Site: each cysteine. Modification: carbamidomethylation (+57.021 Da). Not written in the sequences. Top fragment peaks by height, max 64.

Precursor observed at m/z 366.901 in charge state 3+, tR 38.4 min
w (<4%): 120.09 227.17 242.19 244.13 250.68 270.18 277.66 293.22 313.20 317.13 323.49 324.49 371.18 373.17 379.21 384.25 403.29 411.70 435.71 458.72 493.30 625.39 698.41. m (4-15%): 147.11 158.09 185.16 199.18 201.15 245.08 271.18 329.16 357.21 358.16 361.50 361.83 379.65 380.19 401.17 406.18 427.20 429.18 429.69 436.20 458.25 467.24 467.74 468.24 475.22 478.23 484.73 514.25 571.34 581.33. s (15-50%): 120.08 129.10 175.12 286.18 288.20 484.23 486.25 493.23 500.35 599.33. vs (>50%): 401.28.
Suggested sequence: LKDELVLLR, probability 99%
Chemical formula: C50H91N13O14
Intensity explained: 52%
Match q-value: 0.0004
Protein match: Kinetochore-associated protein rod-1 (rod-1, Q20849)
Location: 992-1000
Taxon: Caenorhabditis elegans
Matched peaks:
- y1-NH3+, 158.09
- y1+, 175.12
- int. LL-CO, 199.18
- y3++, 201.15
- int. LL, 227.17
- b2+, 242.19
- int. KD, 244.13
- int. DE, 245.08
- y4++, 250.68
- y2-NH3+, 271.18
- y2+, 288.20
- b3+, 357.21
- int. DEL, 358.16
- int. KDE, 373.17
- y3-NH3+, 384.25
- y3+, 401.28
- b4-H2O+, 468.24
- b4+, 486.25
- y8++, 493.30
- y4+, 500.35
- a5+, 571.34
- b5-H2O+, 581.33
- b5+, 599.33
- b6+, 698.41

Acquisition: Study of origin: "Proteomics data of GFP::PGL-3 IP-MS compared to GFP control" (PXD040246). The material is from Caenorhabditis elegans. Sample conditions: material: embryos; treatment: heat stress (26 °C); extract: GFP-Trap immunoprecipitation. The enzyme used for digestion was trypsin. Mass spectrometer: Orbitrap Exploris 480. Fragmentation method: HCD.